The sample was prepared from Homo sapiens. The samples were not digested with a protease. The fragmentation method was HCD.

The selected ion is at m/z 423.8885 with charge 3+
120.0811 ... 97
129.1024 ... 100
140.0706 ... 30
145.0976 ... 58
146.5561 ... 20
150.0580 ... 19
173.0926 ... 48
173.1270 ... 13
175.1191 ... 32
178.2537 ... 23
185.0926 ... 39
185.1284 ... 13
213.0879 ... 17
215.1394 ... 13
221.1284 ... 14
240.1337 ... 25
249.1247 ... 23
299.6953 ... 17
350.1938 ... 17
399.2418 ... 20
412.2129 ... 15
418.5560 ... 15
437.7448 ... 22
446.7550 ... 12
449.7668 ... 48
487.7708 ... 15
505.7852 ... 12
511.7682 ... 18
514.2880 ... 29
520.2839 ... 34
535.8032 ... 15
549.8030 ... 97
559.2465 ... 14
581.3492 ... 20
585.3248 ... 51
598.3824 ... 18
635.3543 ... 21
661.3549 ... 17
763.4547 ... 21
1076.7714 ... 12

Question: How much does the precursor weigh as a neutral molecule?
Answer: Take the m/z, subtract 1.00728, multiply what remains by 3, and you get 1268.644 Da.

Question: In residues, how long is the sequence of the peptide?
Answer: It contains 10 residues.

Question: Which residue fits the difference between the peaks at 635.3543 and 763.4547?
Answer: They sit 128.1004 apart, and that matches lysine (K) (residue mass 128.0950).

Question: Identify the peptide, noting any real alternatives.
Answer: ETFEKTKQKM (high)

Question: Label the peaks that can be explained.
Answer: imm(F) = 120.0811, y1 = 150.0580, b2-H2O = 213.0879, y7-H2O++ = 437.7448, y7++ = 446.7550, y8-NH3++ = 511.7682, y8++ = 520.2839, y5 = 635.3543, y6 = 763.4547